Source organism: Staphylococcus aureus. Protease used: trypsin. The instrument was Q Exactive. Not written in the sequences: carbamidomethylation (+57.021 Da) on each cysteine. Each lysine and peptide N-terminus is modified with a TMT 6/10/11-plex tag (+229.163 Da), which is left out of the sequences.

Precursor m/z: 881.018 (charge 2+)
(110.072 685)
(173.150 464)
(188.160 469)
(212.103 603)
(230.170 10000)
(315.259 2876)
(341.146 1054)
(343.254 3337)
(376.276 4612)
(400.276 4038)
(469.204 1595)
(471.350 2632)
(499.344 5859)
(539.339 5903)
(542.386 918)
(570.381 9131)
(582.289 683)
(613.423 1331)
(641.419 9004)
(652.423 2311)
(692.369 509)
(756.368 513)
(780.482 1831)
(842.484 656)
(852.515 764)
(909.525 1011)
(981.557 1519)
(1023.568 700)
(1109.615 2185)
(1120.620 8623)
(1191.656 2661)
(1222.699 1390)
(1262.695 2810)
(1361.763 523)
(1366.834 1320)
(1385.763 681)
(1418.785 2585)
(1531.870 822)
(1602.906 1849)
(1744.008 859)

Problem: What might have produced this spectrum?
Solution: IGVAAPNEQIYK (prob. 99%)

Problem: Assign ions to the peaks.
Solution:
y(1)	376.276
y(2)	539.339
y(3)	652.423
y(4)	780.482
y(5)	909.525
y(6)	1023.568
y(7)	1120.620
y(8)	1191.656
y(9)	1262.695
y(10)	1361.763
y(11)	1418.785
b(1)	343.254
b(2)	400.276
b(3)	499.344
b(4)	570.381
b(5)	641.419
b(7)	852.515
b(8)	981.557
b(9)	1109.615
b(10)	1222.699
b(11)	1385.763
a(1)	315.259
a(3)	471.350
a(4)	542.386
a(5)	613.423
internal PN	212.103
internal PNE	341.146
internal PNEQ	469.204
internal PNEQI	582.289
cleaved tag	230.170